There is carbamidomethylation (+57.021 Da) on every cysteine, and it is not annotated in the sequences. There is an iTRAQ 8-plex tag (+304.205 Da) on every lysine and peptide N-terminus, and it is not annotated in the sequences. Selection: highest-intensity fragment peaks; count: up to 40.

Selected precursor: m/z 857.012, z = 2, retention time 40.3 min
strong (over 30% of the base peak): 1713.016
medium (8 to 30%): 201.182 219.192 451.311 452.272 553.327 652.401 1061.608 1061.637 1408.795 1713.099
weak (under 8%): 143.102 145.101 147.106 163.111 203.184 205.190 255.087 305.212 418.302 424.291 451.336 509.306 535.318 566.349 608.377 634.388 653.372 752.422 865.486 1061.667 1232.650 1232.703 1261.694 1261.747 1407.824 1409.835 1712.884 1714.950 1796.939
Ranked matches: {"FTVPVLWDK": 0.99}
Mods: only the fixed ones
Chemical formula: C69[13C]14H129N17[15N]2O19
Monoisotopic mass: 1712.0123 Da
Explained intensity: 55%
Backbone bonds with an ion: 6 of 8
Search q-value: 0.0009
Protein: GST C-terminal domain-containing protein (Ahy_B04g070758, A0A444ZJ26)
Protein's organism: Arachis hypogaea
Measured neutral mass: 1712.009 Da
Marked peaks: whole tag at 305.212, a1 at 424.291, y1 at 451.311, b2-H2O at 535.318, b2 at 553.327, y2 at 566.349, b3-H2O at 634.388, b3 at 652.401, y3 at 752.422, y6 at 1061.637, y8 at 1261.747, p at 1713.016

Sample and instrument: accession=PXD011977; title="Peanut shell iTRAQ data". Sample origin: Arachis hypogaea. Sample details: run type: fraction series; material: shell; extract: high-pH reversed-phase peptide fraction; itraq channels: mixed treatment conditions. Digestion: trypsin. The spectra were recorded on TripleTOF 5600.